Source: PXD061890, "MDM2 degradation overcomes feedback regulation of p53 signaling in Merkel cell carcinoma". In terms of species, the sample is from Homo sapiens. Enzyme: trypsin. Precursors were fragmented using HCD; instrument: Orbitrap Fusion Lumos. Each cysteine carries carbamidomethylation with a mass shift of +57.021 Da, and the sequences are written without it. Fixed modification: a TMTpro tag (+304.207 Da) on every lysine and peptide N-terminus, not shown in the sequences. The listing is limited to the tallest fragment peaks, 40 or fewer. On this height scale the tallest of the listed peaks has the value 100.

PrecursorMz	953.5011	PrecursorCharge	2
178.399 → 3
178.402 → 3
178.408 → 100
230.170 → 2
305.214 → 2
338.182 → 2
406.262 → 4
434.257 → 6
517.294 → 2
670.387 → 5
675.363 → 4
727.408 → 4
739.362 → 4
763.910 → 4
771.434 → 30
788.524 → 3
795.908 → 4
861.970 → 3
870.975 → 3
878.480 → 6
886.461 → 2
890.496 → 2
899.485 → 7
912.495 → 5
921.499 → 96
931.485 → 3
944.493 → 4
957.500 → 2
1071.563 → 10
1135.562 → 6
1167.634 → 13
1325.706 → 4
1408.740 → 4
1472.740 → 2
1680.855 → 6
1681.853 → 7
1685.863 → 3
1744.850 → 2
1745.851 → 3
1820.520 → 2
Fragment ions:
- y6, 670.387
- y7, 771.434
- y8, 886.461
- y9, 957.500
- y11, 1167.634
- y13, 1325.706
- y14, 1472.740
- b1, 434.257
- b4, 739.362
- b8, 1135.562
- b12++, 795.908
- y14-CH4SO, 1408.740
- b2-CH4SO, 517.294
- b4-CH4SO, 675.363
- b6-H2O, 931.485
- b8-CH4SO, 1071.563
- a1, 406.262
- parent-CH4SO++, 921.499
- parent-H2O++, 944.493
- tag ion, 305.214
Call: EM(+15.99)GTPLADTPTRPVT, confident
Molecular formula: C75[13C]7H137N19[15N]2O28S
Monoisotopic mass: 1904.9838 Da
Precursor mass error: +2.0 ppm
Explained intensity: 55%
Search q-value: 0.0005
Protein match: Dihydropyrimidinase-related protein 5 (DPYSL5, Q9BPU6)
Precursor neutral mass: 1904.988 Da
Termini: one end was not made by the enzyme
Order taken from the database: G3-T4, P5-L6, P10-R12, P13-T15